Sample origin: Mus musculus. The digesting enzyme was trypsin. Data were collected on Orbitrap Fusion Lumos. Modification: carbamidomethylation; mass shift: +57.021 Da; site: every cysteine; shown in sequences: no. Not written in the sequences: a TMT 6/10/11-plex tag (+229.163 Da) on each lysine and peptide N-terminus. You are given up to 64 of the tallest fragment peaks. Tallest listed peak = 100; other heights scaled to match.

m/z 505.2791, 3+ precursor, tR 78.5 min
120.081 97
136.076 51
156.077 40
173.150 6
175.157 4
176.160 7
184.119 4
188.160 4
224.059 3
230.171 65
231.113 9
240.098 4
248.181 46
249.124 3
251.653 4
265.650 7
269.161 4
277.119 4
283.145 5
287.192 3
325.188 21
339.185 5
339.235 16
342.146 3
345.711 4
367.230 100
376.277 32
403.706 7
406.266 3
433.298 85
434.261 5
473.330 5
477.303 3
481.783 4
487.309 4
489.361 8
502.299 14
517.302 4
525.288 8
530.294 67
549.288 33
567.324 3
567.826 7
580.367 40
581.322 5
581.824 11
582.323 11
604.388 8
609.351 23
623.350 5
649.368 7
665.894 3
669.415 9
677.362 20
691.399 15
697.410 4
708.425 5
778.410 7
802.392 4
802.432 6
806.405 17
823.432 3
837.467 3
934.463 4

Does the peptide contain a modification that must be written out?
No.

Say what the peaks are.
376.277 -> y1 +K, 433.298 -> y2 +G, 580.367 -> y3 +F, 708.425 -> y4 +Q, 837.467 -> y5 +E, 367.230 -> b1 +H, 184.119 -> b1 2+, 530.294 -> b2 +Y, 265.650 -> b2 2+, 677.362 -> b3 +F, 339.185 -> b3 2+, 806.405 -> b4 +E, 403.706 -> b4 2+, 934.463 -> b5 +Q, 691.399 -> y4-NH3, 339.235 -> a1, 502.299 -> a2, 649.368 -> a3, 778.410 -> a4, 249.124 -> int FE-CO, 277.119 -> int FE, 120.081 -> Imm-F, 136.076 -> Imm-Y, 230.171 -> tag ion

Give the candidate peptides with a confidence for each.
1. HYFEQFGK, probability 99%

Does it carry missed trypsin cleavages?
None were missed.